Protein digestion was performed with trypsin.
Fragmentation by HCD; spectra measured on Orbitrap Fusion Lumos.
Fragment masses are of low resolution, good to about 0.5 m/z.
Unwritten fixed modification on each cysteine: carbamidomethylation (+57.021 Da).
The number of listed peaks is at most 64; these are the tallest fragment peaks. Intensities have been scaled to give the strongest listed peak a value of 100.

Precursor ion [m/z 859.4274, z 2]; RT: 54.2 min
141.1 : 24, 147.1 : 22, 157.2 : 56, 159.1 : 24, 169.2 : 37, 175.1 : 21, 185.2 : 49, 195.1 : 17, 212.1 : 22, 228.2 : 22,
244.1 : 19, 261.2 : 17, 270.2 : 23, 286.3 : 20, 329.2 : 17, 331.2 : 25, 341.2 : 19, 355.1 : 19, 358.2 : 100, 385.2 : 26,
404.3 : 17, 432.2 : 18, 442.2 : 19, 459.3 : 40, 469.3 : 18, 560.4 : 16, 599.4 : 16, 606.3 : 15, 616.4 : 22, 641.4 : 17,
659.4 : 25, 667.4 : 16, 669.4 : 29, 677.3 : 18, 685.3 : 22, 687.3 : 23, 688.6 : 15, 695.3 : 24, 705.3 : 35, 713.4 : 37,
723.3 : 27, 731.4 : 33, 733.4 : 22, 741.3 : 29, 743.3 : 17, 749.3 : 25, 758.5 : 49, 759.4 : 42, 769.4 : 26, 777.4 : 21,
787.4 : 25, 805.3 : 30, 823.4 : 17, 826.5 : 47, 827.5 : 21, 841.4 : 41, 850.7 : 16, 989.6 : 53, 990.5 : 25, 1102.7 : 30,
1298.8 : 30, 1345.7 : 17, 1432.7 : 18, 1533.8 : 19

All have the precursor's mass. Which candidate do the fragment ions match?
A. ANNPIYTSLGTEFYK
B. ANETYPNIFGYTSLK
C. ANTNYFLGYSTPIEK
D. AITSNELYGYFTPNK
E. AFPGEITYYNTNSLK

D
Number of matched b and y ions: 2 for A, 1 for B, 2 for C, 15 for D and 2 for E.

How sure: 0.99
Annotated peaks: 147.1 y1 | 157.2 a2 | 185.2 b2 | 261.2 y2 | 286.3 b3 | 341.2 y3-NH3 | 358.2 y3 | 442.2 y4-NH3 | 459.3 y4 | 469.3 b5-H2O | 599.4 b6-NH3 | 606.3 y5 | 616.4 b6 | 758.5 y13-H2O^2+ | 769.4 y6 | 826.5 y7 | 827.5 y7 isotope | 850.7 p-H2O^2+ | 989.6 y8 | 990.5 y8 isotope | 1102.7 y9 | 1345.7 y11 | 1432.7 y12 | 1533.8 y13